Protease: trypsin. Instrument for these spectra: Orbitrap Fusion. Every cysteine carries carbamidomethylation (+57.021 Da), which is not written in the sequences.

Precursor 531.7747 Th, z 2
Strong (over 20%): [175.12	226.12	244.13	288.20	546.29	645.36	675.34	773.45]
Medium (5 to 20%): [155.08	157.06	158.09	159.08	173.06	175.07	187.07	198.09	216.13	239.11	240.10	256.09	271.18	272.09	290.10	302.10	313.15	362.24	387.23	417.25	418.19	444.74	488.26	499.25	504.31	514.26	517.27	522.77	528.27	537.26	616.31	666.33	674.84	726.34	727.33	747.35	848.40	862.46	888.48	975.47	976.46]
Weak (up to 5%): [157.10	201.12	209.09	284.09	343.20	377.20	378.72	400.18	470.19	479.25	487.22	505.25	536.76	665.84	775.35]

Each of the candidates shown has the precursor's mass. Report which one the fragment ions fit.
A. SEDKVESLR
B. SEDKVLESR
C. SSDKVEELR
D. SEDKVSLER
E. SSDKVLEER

C, SSDKVEELR. Match counts for b and y ions: 4 for A, 2 for B, 15 for C, 3 for D and 12 for E.

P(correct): 0.99
Marked peaks: 157.06 b2-H2O | 158.09 y1-NH3 | 175.07 b2 | 175.12 y1 | 216.13 internal DK-CO | 244.13 internal DK | 271.18 y2-NH3 | 272.09 b3-H2O | 288.20 y2 | 290.10 b3 | 343.20 internal DKV | 378.72 y6-NH3++ | 387.23 y6++ | 400.18 b4-H2O | 417.25 y3 | 418.19 b4 | 444.74 y7++ | 479.25 y8-H2O++ | 488.26 y8++ | 499.25 b5-H2O | 517.27 b5 | 522.77 precursor-H2O++ | 528.27 y4-H2O | 546.29 y4 | 645.36 y5 | 773.45 y6 | 775.35 b7 | 888.48 y7